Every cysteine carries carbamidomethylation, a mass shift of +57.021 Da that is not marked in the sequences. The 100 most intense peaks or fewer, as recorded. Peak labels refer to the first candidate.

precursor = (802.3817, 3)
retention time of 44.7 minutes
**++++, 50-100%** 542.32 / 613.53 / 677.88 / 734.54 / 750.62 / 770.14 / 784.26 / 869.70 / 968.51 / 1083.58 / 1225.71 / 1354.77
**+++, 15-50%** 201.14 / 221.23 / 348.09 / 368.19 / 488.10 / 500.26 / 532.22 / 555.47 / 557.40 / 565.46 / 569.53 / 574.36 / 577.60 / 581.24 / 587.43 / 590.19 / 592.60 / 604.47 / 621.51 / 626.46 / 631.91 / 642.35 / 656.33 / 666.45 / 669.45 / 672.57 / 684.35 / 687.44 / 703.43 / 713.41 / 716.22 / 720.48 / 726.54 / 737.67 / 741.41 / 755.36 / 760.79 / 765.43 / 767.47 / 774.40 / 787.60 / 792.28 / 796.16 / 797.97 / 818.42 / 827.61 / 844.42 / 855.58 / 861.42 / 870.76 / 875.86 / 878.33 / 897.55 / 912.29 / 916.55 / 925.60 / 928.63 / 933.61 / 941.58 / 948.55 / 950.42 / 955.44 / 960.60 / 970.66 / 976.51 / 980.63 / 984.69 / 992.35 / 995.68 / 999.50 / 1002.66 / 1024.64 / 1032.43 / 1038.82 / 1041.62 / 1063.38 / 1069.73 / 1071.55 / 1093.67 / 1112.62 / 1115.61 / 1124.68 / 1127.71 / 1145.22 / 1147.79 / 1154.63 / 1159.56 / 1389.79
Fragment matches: 221.23 [y2]; 368.19 [y3]; 684.35 [b6]; 968.51 [b9]; 1083.58 [b10]; 542.32 [b10++]; 1154.63 [b11]; 1225.71 [b12]; 613.53 [b12++]; 1354.77 [b13]; 677.88 [b13++]; 734.54 [b14++]; 770.14 [b15++]; 666.45 [b6-H2O]
Proposed sequence: LGDERLNGLDAAELAAEVAEM[+15.9949]MA
Est. probability: 75%
Other contenders: LGDERLNGLDAAELAAEVAEMM[+15.9949]A (prob. 20%)
Too few site-determining ions to place the modification firmly.
Measured neutral mass: 2404.123 Da

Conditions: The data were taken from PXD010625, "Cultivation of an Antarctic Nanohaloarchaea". Conditions of this sample: run type: fraction series; organism: Candidatus Nanohaloarchaeum antarcticus with Halorubrum lacusprofundi (enrichment co-culture); material: cells (whole cell protein extract); extract: SDS-PAGE gel slice, in-gel trypsin digest; fraction: gel slice below 52 kDa. The sample was digested using trypsin. MS instrument: Orbitrap Fusion Lumos. Fragments were measured at unit resolution, so match them within 0.5 m/z.